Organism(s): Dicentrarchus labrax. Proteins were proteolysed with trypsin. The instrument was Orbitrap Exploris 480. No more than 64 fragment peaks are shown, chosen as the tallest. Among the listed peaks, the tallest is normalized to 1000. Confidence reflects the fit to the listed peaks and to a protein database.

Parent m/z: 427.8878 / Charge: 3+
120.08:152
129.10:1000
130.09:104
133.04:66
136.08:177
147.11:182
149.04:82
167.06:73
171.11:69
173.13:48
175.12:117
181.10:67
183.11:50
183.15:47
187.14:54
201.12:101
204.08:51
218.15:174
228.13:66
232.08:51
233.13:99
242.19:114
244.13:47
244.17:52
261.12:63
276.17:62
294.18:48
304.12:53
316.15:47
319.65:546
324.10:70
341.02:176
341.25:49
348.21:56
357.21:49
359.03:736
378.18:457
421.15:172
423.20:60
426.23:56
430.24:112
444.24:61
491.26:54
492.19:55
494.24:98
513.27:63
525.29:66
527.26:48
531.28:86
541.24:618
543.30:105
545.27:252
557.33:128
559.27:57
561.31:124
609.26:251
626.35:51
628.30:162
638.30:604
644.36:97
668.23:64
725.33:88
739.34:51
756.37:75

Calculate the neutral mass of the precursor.
Taking the proton mass 1.00728 off the m/z and then multiplying by 3 gives 1280.642 Da.

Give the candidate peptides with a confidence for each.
{"LKVTDSPYC(+57.02)AK": "confident, 99%"}

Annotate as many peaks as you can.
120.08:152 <?>
129.10:1000 <y1-H2O>
130.09:104 <y1-NH3>
133.04:66 <imm(C(cam))>
136.08:177 <imm(Y)>
147.11:182 <y1>
149.04:82 <?>
167.06:73 <?>
171.11:69 <?>
173.13:48 <?>
175.12:117 <?>
181.10:67 <?>
183.11:50 <?>
183.15:47 <?>
187.14:54 <?>
201.12:101 <y2-NH3>
204.08:51 <?>
218.15:174 <y2>
228.13:66 <?>
232.08:51 <?>
233.13:99 <?>
242.19:114 <b2>
244.13:47 <?>
244.17:52 <?>
261.12:63 <?>
276.17:62 <?>
294.18:48 <?>
304.12:53 <?>
316.15:47 <int VTD>
319.65:546 <y5 2+>
324.10:70 <?>
341.02:176 <?>
341.25:49 <b3>
348.21:56 <?>
357.21:49 <?>
359.03:736 <?>
378.18:457 <y3>
421.15:172 <int PYC(+57.02)>
423.20:60 <?>
426.23:56 <?>
430.24:112 <?>
444.24:61 <int KVTD>
491.26:54 <?>
492.19:55 <int PYC(+57.02)A>
494.24:98 <?>
513.27:63 <?>
525.29:66 <?>
527.26:48 <?>
531.28:86 <?>
541.24:618 <y4>
543.30:105 <?>
545.27:252 <?>
557.33:128 <b5>
559.27:57 <b10-H2O 2+>
561.31:124 <?>
609.26:251 <?>
626.35:51 <b6-H2O>
628.30:162 <?>
638.30:604 <y5>
644.36:97 <b6>
668.23:64 <?>
725.33:88 <y6>
739.34:51 <?>
756.37:75 <?>

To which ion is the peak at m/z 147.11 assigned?
Identity of m/z 147.11: y1 - the last residue (K), charge 1+.